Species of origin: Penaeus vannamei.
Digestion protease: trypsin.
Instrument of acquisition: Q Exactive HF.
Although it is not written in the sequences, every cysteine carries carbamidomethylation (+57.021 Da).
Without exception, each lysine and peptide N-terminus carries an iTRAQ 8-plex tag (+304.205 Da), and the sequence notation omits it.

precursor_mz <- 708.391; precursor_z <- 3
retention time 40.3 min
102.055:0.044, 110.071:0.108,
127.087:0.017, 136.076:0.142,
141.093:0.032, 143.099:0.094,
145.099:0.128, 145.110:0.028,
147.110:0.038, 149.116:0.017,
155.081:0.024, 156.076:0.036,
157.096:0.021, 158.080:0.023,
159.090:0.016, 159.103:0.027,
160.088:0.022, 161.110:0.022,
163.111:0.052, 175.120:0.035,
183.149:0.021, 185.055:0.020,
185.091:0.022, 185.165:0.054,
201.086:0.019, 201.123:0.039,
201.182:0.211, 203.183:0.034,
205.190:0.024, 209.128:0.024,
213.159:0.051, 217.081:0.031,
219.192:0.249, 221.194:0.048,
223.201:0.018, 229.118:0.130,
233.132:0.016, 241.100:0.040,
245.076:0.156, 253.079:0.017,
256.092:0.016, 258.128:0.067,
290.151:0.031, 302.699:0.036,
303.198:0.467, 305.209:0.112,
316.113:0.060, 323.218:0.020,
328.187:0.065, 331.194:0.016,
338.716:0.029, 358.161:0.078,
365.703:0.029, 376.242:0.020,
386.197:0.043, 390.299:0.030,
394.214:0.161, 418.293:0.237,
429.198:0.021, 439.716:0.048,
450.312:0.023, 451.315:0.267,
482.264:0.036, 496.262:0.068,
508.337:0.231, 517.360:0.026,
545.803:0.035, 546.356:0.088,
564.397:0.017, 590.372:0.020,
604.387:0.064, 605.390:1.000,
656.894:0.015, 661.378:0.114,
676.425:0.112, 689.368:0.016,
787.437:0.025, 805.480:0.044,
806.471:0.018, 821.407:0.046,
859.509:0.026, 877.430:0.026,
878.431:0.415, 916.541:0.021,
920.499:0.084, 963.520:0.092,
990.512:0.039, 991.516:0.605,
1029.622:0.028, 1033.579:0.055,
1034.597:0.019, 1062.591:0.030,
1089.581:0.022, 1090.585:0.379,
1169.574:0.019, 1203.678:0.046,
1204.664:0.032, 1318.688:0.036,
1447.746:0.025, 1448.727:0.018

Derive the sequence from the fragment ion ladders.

The precursor ion (m/z 708.391, charge 3+) has a neutral mass of 2122.151 Da.

y series, C-terminal residue first, counted from water plus a proton (19.018):
y1 451.315: +432.297 = K(+304.21)
y2 508.337: +57.022 = G
y3 605.390: +97.053 = P
y4 676.425: +71.035 = A
y5 805.480: +129.055 = E
y6 920.499: +115.019 = D
y7 1033.579: +113.080 = L/I
From the last y ion to the intact peptide (MH+): 1089.58 = a gap (residues unknown)

b series, reading in from the N-terminus, initial value a proton (1.007):
b1 418.293: +417.286 = L/I with the terminal +304.21
b2 546.356: +128.063 = Q
b3 661.378: +115.022 = D
b4 821.407: +160.029 = C(+57.02)
b5 878.431: +57.024 = G
b6 991.516: +113.085 = L/I
b7 1090.585: +99.069 = V
b8 1203.678: +113.093 = L/I
b9 1318.688: +115.010 = D
b10 1447.746: +129.058 = E

So the match is IQDCGLVIDEAPGK, and its mass works out to 2122.155 Da. The ladders do not distinguish L from I.

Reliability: 99%
What each peak is:
imm E: 102.06
int(PG-CO): 127.09
int(PG): 155.08
int(LV-CO): 185.17
int(EA): 201.09
int(ID-CO): 201.12
int(LV): 213.16
int(DE-CO): 217.08
int(ID): 229.12
int(DE): 245.08
y3++: 303.20
tag ion: 305.21
int(DEA): 316.11
int(VID): 328.19
y4++: 338.72
int(IDE): 358.16
a1: 390.30
b1: 418.29
int(IDEA): 429.20
y1: 451.32
y2: 508.34
b2: 546.36
y3: 605.39
b3: 661.38
y4: 676.43
y5: 805.48
b4: 821.41
b5: 878.43
y6: 920.50
a6: 963.52
b6: 991.52
y7: 1033.58
a7: 1062.59
b7: 1090.59
b8: 1203.68
b9: 1318.69
b10: 1447.75